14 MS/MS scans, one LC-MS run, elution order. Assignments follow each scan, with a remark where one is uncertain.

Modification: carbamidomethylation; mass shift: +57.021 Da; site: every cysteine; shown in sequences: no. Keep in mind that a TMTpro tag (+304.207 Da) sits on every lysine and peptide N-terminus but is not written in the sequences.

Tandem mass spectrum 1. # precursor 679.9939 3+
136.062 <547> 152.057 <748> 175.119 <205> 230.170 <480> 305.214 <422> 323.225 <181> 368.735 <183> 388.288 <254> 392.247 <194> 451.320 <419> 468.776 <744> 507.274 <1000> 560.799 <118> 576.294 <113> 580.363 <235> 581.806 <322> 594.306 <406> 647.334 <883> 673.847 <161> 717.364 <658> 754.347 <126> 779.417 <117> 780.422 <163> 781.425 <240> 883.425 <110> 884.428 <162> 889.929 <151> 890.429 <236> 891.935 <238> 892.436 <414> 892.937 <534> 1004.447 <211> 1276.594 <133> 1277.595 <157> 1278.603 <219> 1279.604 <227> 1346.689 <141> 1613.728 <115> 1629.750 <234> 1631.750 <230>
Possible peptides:
#1 DSSRS[+79.9663]SFRSHFSPR as its M+1 isotope [20%]
#2 DSSRSS[+79.9663]FRSHFSPR as its M+1 isotope [15%]
#3 DSS[+79.9663]RSSFRSHFSPR as its M+1 isotope [10%]
#4 DSSRSSFRS[+79.9663]HFSPR as its M+1 isotope [10%]
The site of the modification is ambiguous.
Matched peaks (best match):
175.119  y1
305.214  tag ion
392.247  a1
507.274  b2
576.294  b3-H2O
594.306  b3
717.364  b10-H3PO4^2+
1004.447  b6

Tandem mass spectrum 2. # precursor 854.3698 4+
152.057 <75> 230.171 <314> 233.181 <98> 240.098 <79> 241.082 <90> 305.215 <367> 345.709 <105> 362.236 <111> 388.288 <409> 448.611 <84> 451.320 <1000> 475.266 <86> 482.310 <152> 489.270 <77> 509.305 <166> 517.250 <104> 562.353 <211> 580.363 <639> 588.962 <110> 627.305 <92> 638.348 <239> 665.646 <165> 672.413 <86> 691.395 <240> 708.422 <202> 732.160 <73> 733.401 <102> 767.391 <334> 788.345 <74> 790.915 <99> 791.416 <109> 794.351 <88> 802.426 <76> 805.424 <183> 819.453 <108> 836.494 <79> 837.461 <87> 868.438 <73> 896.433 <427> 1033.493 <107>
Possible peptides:
#1 GFEEEHKDSDDDS[+79.9663]S[+79.9663]DDEQEK as its M+1 isotope [35%]
#2 GFEEEHKDS[+79.9663]DDDS[+79.9663]SDDEQEK as its M+1 isotope [30%]
#3 GFEEEHKDS[+79.9663]DDDSS[+79.9663]DDEQEK as its M+1 isotope [30%]
The site of the modification is ambiguous.
Matched peaks (best match):
305.215  tag ion
345.709  y3-H2O^2+
362.236  b1
451.320  y1
489.270  b7^3+
509.305  b2
517.250  b6^2+
562.353  y2-H2O
580.363  y2
638.348  b3
691.395  y3-NH3
708.422  y3
733.401  b7^2+
767.391  b4
790.915  b8^2+
791.416  b8^2+ M+1
819.453  y4-H2O
837.461  y4
868.438  a5
896.433  b5
1033.493  b6

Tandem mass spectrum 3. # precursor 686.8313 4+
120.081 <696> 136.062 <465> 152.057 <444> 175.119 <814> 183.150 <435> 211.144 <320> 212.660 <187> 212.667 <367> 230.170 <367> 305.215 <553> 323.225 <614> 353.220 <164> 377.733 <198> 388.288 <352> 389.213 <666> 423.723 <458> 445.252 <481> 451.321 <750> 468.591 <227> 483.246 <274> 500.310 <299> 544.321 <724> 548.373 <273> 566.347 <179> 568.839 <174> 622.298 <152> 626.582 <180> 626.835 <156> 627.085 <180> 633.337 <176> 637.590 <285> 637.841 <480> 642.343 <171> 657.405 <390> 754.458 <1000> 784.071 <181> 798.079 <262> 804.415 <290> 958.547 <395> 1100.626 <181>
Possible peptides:
#1 NRSDS[+79.9663]STSRTS[+79.9663]AAGFPLVAAQR as its M+1 isotope [30%]
#2 NRSDS[+79.9663]STS[+79.9663]RTSAAGFPLVAAQR as its M+1 isotope [15%]
#3 NRSDS[+79.9663]S[+79.9663]TSRTSAAGFPLVAAQR as its M+1 isotope [10%]
#4 NRSDS[+79.9663]STSRT[+79.9663]SAAGFPLVAAQR as its M+1 isotope [10%]
The site of the modification is ambiguous.
Matched peaks (best match):
120.081  Imm-F
175.119  y1
183.150  internal PL-CO
211.144  internal PL
305.215  tag ion
377.733  y7^2+
389.213  b4^2+
423.723  b5-H3PO4^2+
445.252  y4
544.321  y5
657.405  y6
754.458  y7
958.547  y9
1100.626  y11

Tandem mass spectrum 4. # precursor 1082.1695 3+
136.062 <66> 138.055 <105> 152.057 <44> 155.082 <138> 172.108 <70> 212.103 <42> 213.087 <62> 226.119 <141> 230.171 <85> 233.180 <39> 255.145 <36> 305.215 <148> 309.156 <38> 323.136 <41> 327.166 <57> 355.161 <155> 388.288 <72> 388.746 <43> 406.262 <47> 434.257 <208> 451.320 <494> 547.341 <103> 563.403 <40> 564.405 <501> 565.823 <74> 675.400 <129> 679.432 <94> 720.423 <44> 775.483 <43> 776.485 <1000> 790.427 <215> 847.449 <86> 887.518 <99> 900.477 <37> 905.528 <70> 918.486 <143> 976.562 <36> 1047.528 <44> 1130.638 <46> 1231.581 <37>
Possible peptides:
#1 ELQDGAES[+79.9663]N[+0.9840]GGGGGGGAGSGGGPGAEPDLK [90%]
Elemental formula: C117[13C]14H209N34[15N]4O55P; Calculated monoisotopic mass: 3243.4814 Da; Backbone bonds with an ion: 14 of 29
Matched peaks:
155.082  internal GP
212.103  internal GGP
213.087  internal PD
226.119  internal PGA
305.215  tag ion
355.161  internal PGAE
388.746  y4^2+
406.262  a1
434.257  b1
451.320  y1
547.341  b2
564.405  y2
565.823  y8^2+
675.400  b3
679.432  y3
776.485  y4
790.427  b4
847.449  b5
887.518  y5-H2O
900.477  b6-H2O
905.528  y5
918.486  b6
976.562  y6
1047.528  b7
1130.638  y8
1231.581  b9-H3PO4

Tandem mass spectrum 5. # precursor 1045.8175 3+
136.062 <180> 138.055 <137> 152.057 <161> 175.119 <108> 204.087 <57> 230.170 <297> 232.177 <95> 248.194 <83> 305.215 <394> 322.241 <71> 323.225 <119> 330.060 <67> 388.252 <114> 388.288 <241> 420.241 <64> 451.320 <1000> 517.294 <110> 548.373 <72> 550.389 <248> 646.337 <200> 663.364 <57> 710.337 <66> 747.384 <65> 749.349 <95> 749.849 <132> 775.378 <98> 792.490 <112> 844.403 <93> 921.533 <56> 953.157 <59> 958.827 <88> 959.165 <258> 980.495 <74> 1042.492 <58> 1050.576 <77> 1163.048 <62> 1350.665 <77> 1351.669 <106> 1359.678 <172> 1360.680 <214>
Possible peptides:
#1 M[+15.9949]EEES[+79.9663]QS[+79.9663]QGRDLTLEENQVK as its M+1 isotope [35%]
#2 M[+15.9949]EEES[+79.9663]QSQGRDLT[+79.9663]LEENQVK as its M+1 isotope [35%]
#3 M[+15.9949]EEESQS[+79.9663]QGRDLT[+79.9663]LEENQVK as its M+1 isotope [15%]
The site of the modification is ambiguous.
Matched peaks (best match):
305.215  tag ion
451.320  y1
517.294  b2-CH4SO
550.389  y2
646.337  b3-CH4SO
710.337  b3
775.378  b4-CH4SO
792.490  y4
921.533  y5
1050.576  y6

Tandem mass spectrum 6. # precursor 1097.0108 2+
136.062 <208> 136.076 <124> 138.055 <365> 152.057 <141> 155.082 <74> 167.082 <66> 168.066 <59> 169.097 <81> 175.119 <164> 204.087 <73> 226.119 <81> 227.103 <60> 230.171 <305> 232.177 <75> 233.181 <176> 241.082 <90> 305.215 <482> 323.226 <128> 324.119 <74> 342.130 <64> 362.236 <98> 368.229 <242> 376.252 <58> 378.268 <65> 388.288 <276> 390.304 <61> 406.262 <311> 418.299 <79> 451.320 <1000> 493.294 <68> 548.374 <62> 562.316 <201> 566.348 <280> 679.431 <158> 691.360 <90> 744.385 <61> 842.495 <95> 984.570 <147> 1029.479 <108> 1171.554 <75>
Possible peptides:
#1 TSS[+79.9663]EASM[+15.9949]DAAYLDK [75%]
#2 TSSEAS[+79.9663]M[+15.9949]DAAYLDK [15%]
The site of the modification is ambiguous.
Matched peaks (best match):
136.076  Imm-Y
305.215  tag ion
378.268  a1
406.262  b1
451.320  y1
493.294  b2
562.316  b3-H3PO4
566.348  y2
679.431  y3
691.360  b4-H3PO4
842.495  y4
984.570  y6

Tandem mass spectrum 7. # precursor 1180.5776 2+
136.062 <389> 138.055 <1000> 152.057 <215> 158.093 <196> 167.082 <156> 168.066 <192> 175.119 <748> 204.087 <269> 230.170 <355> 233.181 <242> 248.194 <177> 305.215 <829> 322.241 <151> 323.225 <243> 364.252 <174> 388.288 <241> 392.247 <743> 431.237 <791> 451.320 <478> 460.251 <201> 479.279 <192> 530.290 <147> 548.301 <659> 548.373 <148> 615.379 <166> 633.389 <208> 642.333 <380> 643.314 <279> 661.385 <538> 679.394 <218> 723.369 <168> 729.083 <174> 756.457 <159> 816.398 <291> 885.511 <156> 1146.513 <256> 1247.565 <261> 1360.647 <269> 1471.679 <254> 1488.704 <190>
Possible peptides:
#1 SSSLIQLT[+79.9663]SQN[+0.9840]SSPNQQR [60%]
#2 SSSLIQLT[+79.9663]SQ[+0.9840]NSSPNQQR [5%]
#3 SSSLIQLT[+79.9663]SQNSSPN[+0.9840]QQR [5%]
Matched peaks (best match):
158.093  y1-NH3
175.119  y1
305.215  tag ion
364.252  a1
392.247  b1
431.237  y3
479.279  b2
548.301  b3-H2O
642.333  y5
661.385  b4-H2O
679.394  b4
816.398  y7
1146.513  y10

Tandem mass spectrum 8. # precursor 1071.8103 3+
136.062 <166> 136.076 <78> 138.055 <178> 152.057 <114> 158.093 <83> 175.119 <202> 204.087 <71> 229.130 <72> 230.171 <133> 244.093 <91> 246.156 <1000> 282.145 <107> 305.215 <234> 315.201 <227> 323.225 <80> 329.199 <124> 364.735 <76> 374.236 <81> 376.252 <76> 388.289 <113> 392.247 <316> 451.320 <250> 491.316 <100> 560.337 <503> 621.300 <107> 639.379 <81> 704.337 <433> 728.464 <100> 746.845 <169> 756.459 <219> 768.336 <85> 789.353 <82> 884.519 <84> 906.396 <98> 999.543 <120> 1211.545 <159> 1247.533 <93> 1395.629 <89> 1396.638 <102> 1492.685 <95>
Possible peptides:
#1 SVS[+79.9663]PVQDLDDDTPPSPAHSDM[+15.9949]PYDAR as its M+1 isotope [90%]
Elemental formula: C126[13C]7H204N33[15N]2O53PS; Calculated monoisotopic mass: 3211.3978 Da; Backbone bonds with an ion: 6 of 25; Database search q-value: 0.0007
Matched peaks:
136.076  Imm-Y
158.093  y1-NH3
175.119  y1
229.130  y2-NH3
244.093  internal QD
246.156  y2
282.145  internal PPS
305.215  tag ion
392.247  b1
491.316  b2
560.337  b3-H3PO4
621.300  y5
704.337  y6-CH4SO
756.459  b5-H3PO4
768.336  y6
884.519  b6-H3PO4
906.396  y8-CH4SO
999.543  b7-H3PO4
1211.545  y11-CH4SO
1395.629  y13-CH4SO
1396.638  y13-CH4SO M+1
1492.685  y14-CH4SO

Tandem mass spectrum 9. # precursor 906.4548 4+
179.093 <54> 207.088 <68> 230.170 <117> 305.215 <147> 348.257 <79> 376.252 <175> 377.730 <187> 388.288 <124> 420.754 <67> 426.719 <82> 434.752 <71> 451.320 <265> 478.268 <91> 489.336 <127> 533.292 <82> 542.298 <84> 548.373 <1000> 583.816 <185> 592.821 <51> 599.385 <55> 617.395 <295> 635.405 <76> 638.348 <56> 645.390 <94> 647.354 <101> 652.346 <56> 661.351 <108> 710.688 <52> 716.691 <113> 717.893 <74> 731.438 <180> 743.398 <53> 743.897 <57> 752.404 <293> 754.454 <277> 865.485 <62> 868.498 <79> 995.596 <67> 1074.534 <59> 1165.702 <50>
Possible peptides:
#1 AIQNHSQTHLS[+79.9663]PTTCQGIAVLQHS[+79.9663]PK as its M+1 isotope [90%]
Elemental formula: C137[13C]14H249N41[15N]4O51P2S; Calculated monoisotopic mass: 3620.7821 Da; Backbone bonds with an ion: 13 of 25
Matched peaks:
305.215  tag ion
348.257  a1
376.252  b1
377.730  y4-H3PO4^2+
426.719  y4^2+
434.752  b5^2+
451.320  y1
478.268  b6^2+
489.336  b2
533.292  b7-H2O^2+
542.298  b7^2+
548.373  y2
583.816  b8-H2O^2+
592.821  b8^2+
599.385  b3-H2O
617.395  b3
652.346  b9-H2O^2+
661.351  b9^2+
717.893  b10^2+
731.438  b4
752.404  b11-H3PO4^2+
754.454  y4-H3PO4
868.498  b5
995.596  y6-H3PO4
1074.534  b17-H3PO4^2+
1165.702  y8-H3PO4

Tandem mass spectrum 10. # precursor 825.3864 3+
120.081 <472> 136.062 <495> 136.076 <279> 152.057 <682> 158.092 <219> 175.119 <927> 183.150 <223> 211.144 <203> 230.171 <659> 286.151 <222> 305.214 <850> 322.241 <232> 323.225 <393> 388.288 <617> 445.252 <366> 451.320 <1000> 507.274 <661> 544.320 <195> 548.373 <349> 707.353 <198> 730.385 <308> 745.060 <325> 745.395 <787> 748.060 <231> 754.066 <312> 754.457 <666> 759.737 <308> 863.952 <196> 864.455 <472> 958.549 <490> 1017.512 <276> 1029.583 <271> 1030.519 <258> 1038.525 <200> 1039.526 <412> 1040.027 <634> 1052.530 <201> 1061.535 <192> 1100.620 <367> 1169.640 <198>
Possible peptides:
#1 SDS[+79.9663]STSRTS[+79.9663]AAGFPLVAAQR as its M+1 isotope [25%]
#2 SDSS[+79.9663]TSRTS[+79.9663]AAGFPLVAAQR as its M+1 isotope [15%]
#3 SDS[+79.9663]S[+79.9663]TSRTSAAGFPLVAAQR as its M+1 isotope [5%]
#4 SDS[+79.9663]STS[+79.9663]RTSAAGFPLVAAQR as its M+1 isotope [5%]
The site of the modification is ambiguous.
Matched peaks (best match):
120.081  Imm-F
158.092  y1-NH3
175.119  y1
286.151  y2-NH3
305.214  tag ion
445.252  y4
507.274  b2
544.320  y5
754.457  y7
958.549  y9
1029.583  y10
1100.620  y11
1169.640  y12-H3PO4

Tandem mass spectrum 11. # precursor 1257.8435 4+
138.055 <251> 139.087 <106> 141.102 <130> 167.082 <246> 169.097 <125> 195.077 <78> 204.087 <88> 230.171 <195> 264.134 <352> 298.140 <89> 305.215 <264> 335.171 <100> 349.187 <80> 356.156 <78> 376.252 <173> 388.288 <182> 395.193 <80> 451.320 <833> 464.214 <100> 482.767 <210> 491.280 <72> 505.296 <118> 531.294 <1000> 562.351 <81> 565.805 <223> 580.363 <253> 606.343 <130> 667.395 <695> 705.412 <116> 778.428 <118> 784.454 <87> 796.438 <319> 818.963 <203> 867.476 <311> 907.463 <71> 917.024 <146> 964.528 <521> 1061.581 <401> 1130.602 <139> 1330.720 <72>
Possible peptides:
#1 AETVSQSQKS[+79.9663]PVSNYSECDAPGNSNSSVSIS[+79.9663]PPAESEK as its M+1 isotope [55%]
#2 AETVS[+79.9663]QSQKSPVSNYSECDAPGNSNSSVSIS[+79.9663]PPAESEK as its M+1 isotope [15%]
#3 AETVSQS[+79.9663]QKSPVSNYSECDAPGNSNSSVSIS[+79.9663]PPAESEK as its M+1 isotope [5%]
The site of the modification is ambiguous.
Matched peaks (best match):
141.102  internal AP-CO
169.097  internal AP
298.140  internal PAE
305.215  tag ion
356.156  internal PGNS
376.252  b1
395.193  internal PPAE
451.320  y1
464.214  internal VSNY
482.767  y6^2+
505.296  b2
531.294  y7^2+
562.351  y2-H2O
565.805  y8-H3PO4^2+
580.363  y2
606.343  b3
667.395  y3
705.412  b4
778.428  y4-H2O
784.454  b9^2+
796.438  y4
818.963  b10-H3PO4^2+
867.476  y5
917.024  b12-H3PO4^2+
964.528  y6
1061.581  y7
1130.602  y8-H3PO4
1330.720  y10-H3PO4

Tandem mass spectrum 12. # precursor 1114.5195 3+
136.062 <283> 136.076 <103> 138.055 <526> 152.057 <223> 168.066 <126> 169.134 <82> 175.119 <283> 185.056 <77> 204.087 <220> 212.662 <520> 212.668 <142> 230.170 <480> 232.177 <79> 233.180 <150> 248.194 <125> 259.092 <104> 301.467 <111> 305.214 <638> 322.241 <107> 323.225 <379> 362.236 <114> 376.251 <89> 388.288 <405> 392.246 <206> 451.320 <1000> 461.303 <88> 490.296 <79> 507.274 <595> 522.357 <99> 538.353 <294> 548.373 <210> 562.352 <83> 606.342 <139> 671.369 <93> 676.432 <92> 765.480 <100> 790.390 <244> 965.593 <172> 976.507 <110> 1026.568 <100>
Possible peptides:
#1 SDVS[+79.9663]DQEEDEESERCPVSINLSK as its M+1 isotope [90%]
Elemental formula: C121[13C]14H221N32[15N]4O57PS; Calculated monoisotopic mass: 3339.5311 Da; Backbone bonds with an ion: 8 of 22; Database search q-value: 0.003
Matched peaks:
305.214  tag ion
392.246  b1
451.320  y1
507.274  b2
538.353  y2
606.342  b3
765.480  y4
790.390  b5-H3PO4
965.593  y6
976.507  y14^2+

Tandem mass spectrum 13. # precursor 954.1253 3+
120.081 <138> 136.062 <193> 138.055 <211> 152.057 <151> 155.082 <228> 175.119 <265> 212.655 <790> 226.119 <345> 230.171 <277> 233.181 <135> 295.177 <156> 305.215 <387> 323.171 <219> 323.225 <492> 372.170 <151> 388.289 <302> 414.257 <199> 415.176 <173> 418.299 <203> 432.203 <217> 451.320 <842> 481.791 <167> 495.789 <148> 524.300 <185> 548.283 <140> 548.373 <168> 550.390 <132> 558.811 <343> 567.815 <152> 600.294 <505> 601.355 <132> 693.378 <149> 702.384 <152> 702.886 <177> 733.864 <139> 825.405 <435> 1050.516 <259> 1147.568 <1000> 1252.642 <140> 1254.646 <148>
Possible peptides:
#1 LSRPS[+79.9663]YGSISS[+79.9663]LPGPAPQPAPCR as its M+1 isotope [35%]
#2 LSRPS[+79.9663]YGSIS[+79.9663]SLPGPAPQPAPCR as its M+1 isotope [25%]
#3 LS[+79.9663]RPSYGSISS[+79.9663]LPGPAPQPAPCR as its M+1 isotope [20%]
#4 LS[+79.9663]RPSYGSIS[+79.9663]SLPGPAPQPAPCR as its M+1 isotope [15%]
The site of the modification is ambiguous.
Matched peaks (best match):
175.119  y1
226.119  internal GPA
305.215  tag ion
323.171  internal PQP
414.257  b5-H3PO4^2+
415.176  y3-NH3
418.299  b1
432.203  y3
495.789  b6-H3PO4^2+
524.300  b7-H3PO4^2+
548.283  internal PGPAPQ
567.815  b8-H3PO4^2+
600.294  y5
825.405  y7
1050.516  y10
1147.568  y11

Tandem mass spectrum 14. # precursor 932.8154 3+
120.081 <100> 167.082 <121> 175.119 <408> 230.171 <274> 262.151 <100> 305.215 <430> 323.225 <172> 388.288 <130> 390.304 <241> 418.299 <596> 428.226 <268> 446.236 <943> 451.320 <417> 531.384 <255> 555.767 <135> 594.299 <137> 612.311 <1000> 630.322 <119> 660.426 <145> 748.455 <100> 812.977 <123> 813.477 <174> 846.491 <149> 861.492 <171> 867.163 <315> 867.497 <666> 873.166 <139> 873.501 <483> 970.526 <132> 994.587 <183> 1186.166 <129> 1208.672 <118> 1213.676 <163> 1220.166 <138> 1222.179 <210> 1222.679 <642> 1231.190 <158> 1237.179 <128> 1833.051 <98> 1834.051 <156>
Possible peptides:
#1 LLEGEEERLKLS[+79.9663]PS[+79.9663]PSSR as its M+1 isotope [90%]
Elemental formula: C102[13C]14H199N27[15N]4O43P2; Calculated monoisotopic mass: 2794.4164 Da; Backbone bonds with an ion: 7 of 17
Matched peaks:
175.119  y1
262.151  y2
305.215  tag ion
390.304  a1
418.299  b1
428.226  y4-H2O
446.236  y4
531.384  b2
612.311  y6-H3PO4
660.426  b3
846.491  b5
994.587  b12-H3PO4^2+

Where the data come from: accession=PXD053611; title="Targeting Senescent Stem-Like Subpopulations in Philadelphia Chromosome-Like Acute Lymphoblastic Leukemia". organism=Mus musculus. Sample details: run type: fraction series; material: leukemia cells from xenograft; health: CRLF2-rearranged Ph-like B-cell acute lymphoblastic leukemia; treatment: ruxolitinib in vivo; extract: TiO2 phosphopeptide enrichment; mixed channels: ruxolitinib 0, 3, 7, 28, 56 days in two xenograft models; fraction: 8. Enzyme: trypsin. Instrument: Q Exactive HF; fragmentation: HCD.